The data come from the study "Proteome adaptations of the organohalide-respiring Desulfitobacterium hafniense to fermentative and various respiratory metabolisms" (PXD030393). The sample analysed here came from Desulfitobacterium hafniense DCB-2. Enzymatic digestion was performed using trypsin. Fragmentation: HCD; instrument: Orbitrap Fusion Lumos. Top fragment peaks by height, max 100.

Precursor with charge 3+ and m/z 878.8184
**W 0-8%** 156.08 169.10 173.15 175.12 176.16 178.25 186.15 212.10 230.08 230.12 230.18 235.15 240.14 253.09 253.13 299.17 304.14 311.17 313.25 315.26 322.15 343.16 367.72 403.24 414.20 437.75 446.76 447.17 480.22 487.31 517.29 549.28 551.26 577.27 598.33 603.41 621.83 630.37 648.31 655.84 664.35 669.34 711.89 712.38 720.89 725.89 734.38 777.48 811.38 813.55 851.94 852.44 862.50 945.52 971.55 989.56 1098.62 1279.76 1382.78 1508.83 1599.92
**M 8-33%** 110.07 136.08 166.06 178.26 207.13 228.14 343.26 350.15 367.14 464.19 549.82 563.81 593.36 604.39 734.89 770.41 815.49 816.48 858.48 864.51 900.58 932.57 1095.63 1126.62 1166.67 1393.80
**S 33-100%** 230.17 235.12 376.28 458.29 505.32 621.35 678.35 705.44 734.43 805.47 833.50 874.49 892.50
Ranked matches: {"(tmt)-LDYLASPHN(deam)NLAYVQTVEK(tmt)": "80%", "(tmt)-LDYLASPHNN(deam)LAYVQTVEK(tmt)": "20%"}
The fragments leave the site open.
Protein: NADH-quinone oxidoreductase subunit D (nuoD, Q24UB8); Protein positions: 71-89; Taxon: Desulfitobacterium hafniense
Peaks accounted for (first sequence): 892.50 [b6+], 805.47 [b5+], 734.43 [b4+], 230.17 [intact tag], 621.35 [b3+], 458.29 [b2+], 376.28 [y1+], 874.49 [b6-H2O+], 505.32 [y2+], 235.12 [internal PH], 678.35 [b10++], 705.44 [y4+], 833.50 [y5+], 932.57 [y6+], 604.39 [y3+], 1095.63 [y7+], 110.07 [imm. H], 207.13 [internal PH-CO], 563.81 [b8++], 734.89 [b11++], 1166.67 [y8+], 864.51 [a6+], 770.41 [b12++], 816.48 [y5-NH3+], 1126.62 [b8+], 136.08 [imm. Y], 343.26 [b1+], 815.49 [y5-H2O+], 464.19 [internal PHN(deam)N], 350.15 [internal PHN(deam)], 1393.80 [y10+], 593.36 [a3+], 367.14 [internal HN(deam)N], 228.14 [internal NL], 253.09 [internal HN(deam)], 343.16 [internal N(deam)NL], 315.26 [a1+], 230.08 [internal N(deam)N], 777.48 [a5+], 299.17 [internal NLA], 577.27 [internal PHN(deam)NL], 648.31 [internal PHN(deam)NLA], 487.31 [y2-H2O+], 669.34 [b10-H2O++], 414.20 [internal N(deam)NLA], 1098.62 [a8+], 1508.83 [y11+], 852.44 [b13++ iso1], 480.22 [internal HN(deam)NL], 1279.76 [y9+], 304.14 [internal SPH-H2O], 989.56 [b7+], 725.89 [b11-H2O++], 971.55 [b7-H2O+], 851.94 [b13++], 230.12 [internal QT], 212.10 [internal QT-H2O], 322.15 [internal SPH]